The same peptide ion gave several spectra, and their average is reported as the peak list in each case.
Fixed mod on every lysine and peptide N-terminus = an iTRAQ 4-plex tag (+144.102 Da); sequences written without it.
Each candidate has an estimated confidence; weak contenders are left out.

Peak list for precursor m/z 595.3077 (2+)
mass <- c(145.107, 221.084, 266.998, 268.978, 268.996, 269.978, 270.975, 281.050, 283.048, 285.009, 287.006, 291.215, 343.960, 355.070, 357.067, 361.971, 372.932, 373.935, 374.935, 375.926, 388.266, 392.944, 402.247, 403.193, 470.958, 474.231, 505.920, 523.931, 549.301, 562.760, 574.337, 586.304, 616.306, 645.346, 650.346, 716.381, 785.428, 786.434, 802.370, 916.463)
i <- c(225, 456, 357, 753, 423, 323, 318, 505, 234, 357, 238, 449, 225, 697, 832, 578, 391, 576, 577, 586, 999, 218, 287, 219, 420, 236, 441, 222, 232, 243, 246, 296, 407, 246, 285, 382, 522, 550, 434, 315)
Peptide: EAEAAVYHR - 90%
Mods: only the fixed ones; Explained intensity: 13%; Bond coverage: 4 of 8; Order not shown by the fragments: A2-E3, V6-R9
Annotation: 645.346 is y5 | 716.381 is y6 | 916.463 is y8 | 474.231 is b3 | 616.306 is b5 | 586.304 is prec-H2O²⁺ | 145.107 is tag ion

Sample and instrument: Organism(s): Plasmodium falciparum. How were the ions fragmented? By HCD.